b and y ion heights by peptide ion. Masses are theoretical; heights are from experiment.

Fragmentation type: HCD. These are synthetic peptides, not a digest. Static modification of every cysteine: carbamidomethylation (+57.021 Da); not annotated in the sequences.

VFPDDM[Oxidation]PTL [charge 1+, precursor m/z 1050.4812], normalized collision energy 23
- 330.202, Intensität 3 (y3)
- 477.238, Intensität 7 (y4)
- 592.265, Intensität 1 (y5)
- 721.286, Intensität 31 (b6)
- 804.344, Intensität 100 (y7)
- 818.339, Intensität 2 (b7)
- 919.387, Intensität 4 (b8)
- 951.413, Intensität 4 (y8)

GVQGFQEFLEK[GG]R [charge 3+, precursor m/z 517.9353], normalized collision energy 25
- 157.097, Intensität 68 (b2)
- 175.119, Intensität 16 (y1)
- 209.132, Intensität 3 (y2 2+)
- 273.653, Intensität 5 (y3 2+)
- 285.156, Intensität 30 (b3)
- 330.195, Intensität 17 (y4 2+)
- 342.177, Intensität 6 (b4)
- 403.730, Intensität 15 (y5 2+)
- 417.257, Intensität 34 (y2)
- 468.251, Intensität 8 (y6 2+)
- 489.246, Intensität 3 (b5)
- 532.280, Intensität 21 (y7 2+)
- 546.299, Intensität 74 (y3)
- 605.814, Intensität 21 (y8 2+)
- 617.304, Intensität 4 (b6)
- 634.325, Intensität 100 (y9 2+)
- 659.383, Intensität 61 (y4)
- 689.344, Intensität 65 (b11 2+)
- 698.354, Intensität 85 (y10 2+)
- 746.347, Intensität 8 (b7)
- 806.452, Intensität 36 (y5)
- 893.415, Intensität 4 (b8)
- 935.495, Intensität 24 (y6)
- 1063.553, Intensität 7 (y7)
- 1210.621, Intensität 1 (y8)

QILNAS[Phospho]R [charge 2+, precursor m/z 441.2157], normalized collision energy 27
- 175.119, Intensität 88 (y1)
- 242.150, Intensität 67 (b2)
- 320.644, Intensität 46 (y5 2+)
- 342.117, Intensität 19 (y2)
- 413.154, Intensität 15 (y3)
- 527.197, Intensität 100 (y4)
- 640.281, Intensität 96 (y5)

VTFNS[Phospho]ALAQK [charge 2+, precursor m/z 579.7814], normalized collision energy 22
- 147.113, Intensität 43 (y1)
- 201.123, Intensität 60 (b2)
- 275.171, Intensität 18 (y2)
- 346.208, Intensität 42 (y3)
- 459.293, Intensität 12 (y4)
- 462.235, Intensität 18 (b4)
- 479.723, Intensität 100 (y8 2+)
- 530.247, Intensität 89 (y9 2+)
- 697.328, Intensität 27 (y6)
- 811.371, Intensität 40 (y7)
- 884.391, Intensität 12 (b8)
- 958.439, Intensität 87 (y8)
- 1059.487, Intensität 21 (y9)

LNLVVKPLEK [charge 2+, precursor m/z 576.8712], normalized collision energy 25
- 147.113, Intensität 16 (y1)
- 228.134, Intensität 100 (b2)
- 276.155, Intensität 3 (y2)
- 341.218, Intensität 70 (b3)
- 406.766, Intensität 5 (y7 2+)
- 440.287, Intensität 28 (b4)
- 463.308, Intensität 66 (y8 2+)
- 486.292, Intensität 39 (y4)
- 520.329, Intensität 52 (y9 2+)
- 539.355, Intensität 10 (b5)
- 614.387, Intensität 32 (y5)
- 713.456, Intensität 84 (y6)
- 812.524, Intensität 61 (y7)
- 877.587, Intensität 2 (b8)
- 925.608, Intensität 32 (y8)
- 1006.630, Intensität 8 (b9)
- 1039.651, Intensität 4 (y9)

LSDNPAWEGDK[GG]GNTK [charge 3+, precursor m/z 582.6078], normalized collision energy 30
- 147.113, Intensität 9 (y1)
- 201.123, Intensität 32 (b2)
- 248.160, Intensität 10 (y2)
- 316.150, Intensität 4 (b3)
- 331.185, Intensität 3 (y5 2+)
- 362.203, Intensität 5 (y3)
- 388.698, Intensität 5 (y6 2+)
- 417.209, Intensität 10 (y7 2+)
- 419.225, Intensität 27 (y4)
- 430.193, Intensität 21 (b4)
- 481.731, Intensität 3 (y8 2+)
- 527.246, Intensität 7 (b5)
- 574.770, Intensität 16 (y9 2+)
- 598.283, Intensität 13 (b6)
- 610.289, Intensität 6 (y10 2+)
- 658.815, Intensität 100 (y11 2+)
- 661.363, Intensität 23 (y5)
- 715.837, Intensität 12 (y12 2+)
- 773.350, Intensität 5 (y13 2+)
- 776.390, Intensität 10 (y6)
- 784.362, Intensität 4 (b7)
- 816.866, Intensität 13 (y14 2+)
- 833.411, Intensität 68 (y7)
- 962.454, Intensität 47 (y8)
- 1148.533, Intensität 37 (y9)
- 1219.570, Intensität 9 (y10)
- 1316.623, Intensität 7 (y11)

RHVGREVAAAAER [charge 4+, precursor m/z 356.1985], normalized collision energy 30
- 147.587, Intensität 8 (b2 2+)
- 175.119, Intensität 40 (y1)
- 188.103, Intensität 3 (y3 2+)
- 202.791, Intensität 2 (b5 3+)
- 223.622, Intensität 5 (y4 2+)
- 245.805, Intensität 20 (b6 3+)
- 278.828, Intensität 19 (b7 3+)
- 294.167, Intensität 10 (b2)
- 302.507, Intensität 7 (b8 3+)
- 303.683, Intensität 7 (b5 2+)
- 304.162, Intensität 35 (y2)
- 368.204, Intensität 45 (b6 2+)
- 375.199, Intensität 97 (y3)
- 417.738, Intensität 55 (b7 2+)
- 446.236, Intensität 66 (y4)
- 453.257, Intensität 100 (b8 2+)
- 488.775, Intensität 68 (b9 2+)
- 515.275, Intensität 11 (y10 2+)
- 517.273, Intensität 25 (y5)
- 524.294, Intensität 13 (b10 2+)
- 564.810, Intensität 4 (y11 2+)
- 905.506, Intensität 3 (b8)

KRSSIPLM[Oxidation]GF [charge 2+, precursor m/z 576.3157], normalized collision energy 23
- 166.086, Intensität 4 (y1)
- 223.108, Intensität 8 (y2)
- 285.203, Intensität 2 (b2)
- 370.143, Intensität 25 (y3)
- 391.748, Intensität 6 (b7 2+)
- 465.266, Intensität 100 (b8 2+)
- 483.227, Intensität 3 (y4)
- 493.776, Intensität 36 (b9 2+)
- 572.352, Intensität 99 (b5)
- 580.280, Intensität 91 (y5)
- 669.404, Intensität 3 (b6)
- 782.488, Intensität 24 (b7)
- 929.524, Intensität 9 (b8)
- 1023.529, Intensität 3 (y9)

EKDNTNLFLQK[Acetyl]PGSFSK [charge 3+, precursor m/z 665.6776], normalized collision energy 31
- 147.113, Intensität 3 (y1)
- 234.145, Intensität 5 (y2)
- 258.145, Intensität 1 (b2)
- 311.663, Intensität 14 (y6 2+)
- 381.213, Intensität 4 (y3)
- 396.716, Intensität 4 (y7 2+)
- 408.198, Intensität 2 (b7 2+)
- 460.745, Intensität 3 (y8 2+)
- 468.245, Intensität 4 (y4)
- 517.287, Intensität 2 (y9 2+)
- 525.267, Intensität 8 (y5)
- 622.320, Intensität 100 (y6)
- 687.357, Intensität 3 (b11 2+)
- 702.305, Intensität 7 (b6)
- 792.425, Intensität 24 (y7)
- 815.389, Intensität 11 (b7)
- 920.484, Intensität 14 (y8)
- 962.458, Intensität 9 (b8)
- 1033.568, Intensität 12 (y9)
- 1075.542, Intensität 3 (b9)
- 1180.636, Intensität 4 (y10)
- 1203.600, Intensität 5 (b10)

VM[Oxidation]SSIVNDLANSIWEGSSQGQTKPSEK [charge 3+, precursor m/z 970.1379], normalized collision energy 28
- 147.113, Intensität 15 (y1)
- 247.111, Intensität 73 (b2)
- 334.143, Intensität 23 (b3)
- 363.187, Intensität 8 (y3)
- 421.175, Intensität 23 (b4)
- 460.240, Intensität 100 (y4)
- 534.259, Intensität 15 (b5)
- 588.335, Intensität 19 (y5)
- 633.328, Intensität 12 (b6)
- 681.828, Intensität 8 (y13 2+)
- 689.383, Intensität 15 (y6)
- 747.371, Intensität 8 (b7)
- 774.868, Intensität 19 (y14 2+)
- 874.463, Intensität 31 (y8)
- 931.948, Intensität 15 (y17 2+)
- 967.466, Intensität 23 (y18 2+)
- 1024.008, Intensität 8 (y19 2+)
- 1081.522, Intensität 15 (y20 2+)
- 1138.543, Intensität 35 (y21 2+)
- 1176.585, Intensität 19 (y11)
- 1233.607, Intensität 50 (y12)
- 1244.619, Intensität 15 (y23 2+)
- 1331.651, Intensität 23 (y25 2+)
- 1362.650, Intensität 31 (y13)
- 1548.729, Intensität 38 (y14)
- 1661.813, Intensität 12 (y15)
- 1748.845, Intensität 8 (y16)